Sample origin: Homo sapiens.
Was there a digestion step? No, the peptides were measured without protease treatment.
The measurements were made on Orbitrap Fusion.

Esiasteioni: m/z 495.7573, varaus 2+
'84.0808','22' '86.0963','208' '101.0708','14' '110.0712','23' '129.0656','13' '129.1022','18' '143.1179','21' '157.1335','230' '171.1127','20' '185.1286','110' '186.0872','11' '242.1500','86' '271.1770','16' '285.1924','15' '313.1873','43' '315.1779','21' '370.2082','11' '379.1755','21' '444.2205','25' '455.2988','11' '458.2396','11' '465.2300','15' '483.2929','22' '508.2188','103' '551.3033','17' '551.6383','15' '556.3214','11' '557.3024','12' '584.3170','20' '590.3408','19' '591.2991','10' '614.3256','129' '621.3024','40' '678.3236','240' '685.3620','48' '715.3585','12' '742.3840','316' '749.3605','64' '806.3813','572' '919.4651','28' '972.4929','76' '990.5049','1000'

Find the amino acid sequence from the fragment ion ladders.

Converting the precursor at m/z 495.7573 (2+) to neutral mass gives 989.500 Da.

With water plus a proton (19.018) as the starting point, the y ladder from the C-terminus reads:
y ion 379.1755: +360.1577 = a stretch of undetermined residues
y ion 508.2188: +129.0433 = E
y ion 621.3024: +113.0836 = L/I
y ion 678.3236: +57.0212 = G
y ion 749.3605: +71.0369 = A
y ion 806.3813: +57.0208 = G
y ion 919.4651: +113.0838 = L/I
Gap from the last y ion to MH+: 71.04 = A

Beginning at a proton (1.007), read the b ions from the N-terminus:
b2 185.1286: +184.1213 = perhaps A + L/I (order unknown)
b3 242.1500: +57.0214 = G
b4 313.1873: +71.0373 = A
b5 370.2082: +57.0209 = G
b6 483.2929: +113.0847 = L/I

Reading, N- to C-terminus: ALGAGLE[360.1577] (unresolved stretches are given as masses). L = Leu or Ile.

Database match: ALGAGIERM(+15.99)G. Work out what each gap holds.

360.1577: RM(+15.99)G, 360.158 by calculation
Whole peptide: calculated 989.496 Da, measured 989.500.

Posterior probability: 99%
Peak labels:
379.1755  y_3
508.2188  y_4
621.3024  y_5
678.3236  y_6
749.3605  y_7
806.3813  y_8
919.4651  y_9
185.1286  b_2
242.1500  b_3
313.1873  b_4
370.2082  b_5
483.2929  b_6
458.2396  b_9²⁺
315.1779  y_3-CH4SO
444.2205  y_4-CH4SO
557.3024  y_5-CH4SO
614.3256  y_6-CH4SO
685.3620  y_7-CH4SO
742.3840  y_8-CH4SO
157.1335  a_2
285.1924  a_4
455.2988  a_6
990.5049  precursor
101.0708  internal GA-CO
129.0656  internal GA
143.1179  internal LG-CO
171.1127  internal LG
186.0872  internal GAG
86.0963  immonium L/I